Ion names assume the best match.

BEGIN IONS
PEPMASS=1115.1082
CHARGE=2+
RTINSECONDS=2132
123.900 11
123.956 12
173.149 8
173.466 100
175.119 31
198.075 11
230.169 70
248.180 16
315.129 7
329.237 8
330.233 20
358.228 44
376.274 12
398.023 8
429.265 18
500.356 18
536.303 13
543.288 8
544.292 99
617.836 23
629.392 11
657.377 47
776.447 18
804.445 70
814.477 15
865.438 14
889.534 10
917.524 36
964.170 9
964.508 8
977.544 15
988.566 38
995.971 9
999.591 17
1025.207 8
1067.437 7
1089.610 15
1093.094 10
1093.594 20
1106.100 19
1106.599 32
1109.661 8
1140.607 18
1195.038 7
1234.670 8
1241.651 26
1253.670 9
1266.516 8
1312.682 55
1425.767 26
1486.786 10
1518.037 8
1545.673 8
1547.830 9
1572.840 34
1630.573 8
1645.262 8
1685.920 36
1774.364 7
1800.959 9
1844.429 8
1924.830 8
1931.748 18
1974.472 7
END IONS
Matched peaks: 175.119 y1, 230.169 whole tag, 315.129 internal ANE, 330.233 a1, 358.228 b1, 429.265 b2, 500.356 y4, 544.292 b3, 629.392 y5, 657.377 b4, 776.447 a5, 804.445 b5, 814.477 y7, 889.534 a6, 917.524 b6, 977.544 y8, 988.566 b7, 1089.610 b8, 1106.100 precursor-H2O++, 1106.599 precursor-NH3++, 1140.607 y9, 1234.670 b9-H2O, 1241.651 y10, 1312.682 y11, 1425.767 y12, 1486.786 b11, 1572.840 y13, 1685.920 y14, 1800.959 y15
Candidates, best first: {"[TMT6plex]-QADLFLATYYANEVLLR": "confident, 99%"}
Mods: a TMT 6/10/11-plex tag on the N-terminus | Intensity explained: 65% | Taxon: Chaetomium thermophilum | Observed mass: 2228.202 Da | Order not shown by the fragments: V14-L16

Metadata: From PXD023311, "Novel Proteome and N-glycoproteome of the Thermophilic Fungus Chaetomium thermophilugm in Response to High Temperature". The sample comes from Thermochaetoides thermophila. Experimental condition: strain: CGMCC 3.17990; material: mycelium; medium: CCM medium; time: 3 days growth; temperature: 30, 50 and 55 °C mixed in one TMT set; fraction: 16. Protease for the digest: trypsin. Mass spectrometer Q Exactive Plus, fragmentation HCD.